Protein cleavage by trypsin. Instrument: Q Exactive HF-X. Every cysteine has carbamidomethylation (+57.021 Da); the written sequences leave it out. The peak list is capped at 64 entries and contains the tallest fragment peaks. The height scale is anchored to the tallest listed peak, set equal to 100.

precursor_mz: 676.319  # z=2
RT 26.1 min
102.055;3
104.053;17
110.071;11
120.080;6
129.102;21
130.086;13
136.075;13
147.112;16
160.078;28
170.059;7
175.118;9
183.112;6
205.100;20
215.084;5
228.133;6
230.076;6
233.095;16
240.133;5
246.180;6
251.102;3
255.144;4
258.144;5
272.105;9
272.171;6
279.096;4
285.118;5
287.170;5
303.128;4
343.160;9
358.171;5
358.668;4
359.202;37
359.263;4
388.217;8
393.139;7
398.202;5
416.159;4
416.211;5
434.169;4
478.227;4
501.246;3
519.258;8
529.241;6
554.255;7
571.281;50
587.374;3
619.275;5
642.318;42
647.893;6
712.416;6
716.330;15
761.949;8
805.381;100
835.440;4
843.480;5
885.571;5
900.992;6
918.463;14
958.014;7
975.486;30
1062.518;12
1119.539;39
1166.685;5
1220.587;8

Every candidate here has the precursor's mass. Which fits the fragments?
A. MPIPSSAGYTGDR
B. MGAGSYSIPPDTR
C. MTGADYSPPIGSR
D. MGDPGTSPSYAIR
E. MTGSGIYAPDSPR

Which one? E, MTGSGIYAPDSPR. b and y ions matched in the spectrum: 2 for A, 2 for B, 5 for C, 2 for D and 13 for E.

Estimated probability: 99%
Interpreted peaks: 175.118 [y1], 272.171 [y2], 359.202 [y3], 571.281 [y5], 642.318 [y6], 805.381 [y7], 918.463 [y8], 975.486 [y9], 1062.518 [y10], 1119.539 [y11], 1220.587 [y12], 233.095 [b2], 434.169 [b5], 255.144 [y2-NH3], 554.255 [y5-NH3], 215.084 [b2-H2O], 272.105 [b3-H2O], 416.159 [b5-H2O], 529.241 [b6-H2O], 205.100 [a2], 240.133 [internal SGI-H2O], 258.144 [internal SGI], 303.128 [internal TGSG], 104.053 [immonium M], 136.075 [immonium Y]
Looks chimeric with: INDYVEKGSHGKIVELVK [z=3] - 147.112 [y1], 228.133 [b2], 246.180 [y2], 343.160 [b3], 359.263 [y3], 587.374 [y5], 885.571 [y8], 1166.685 [y11]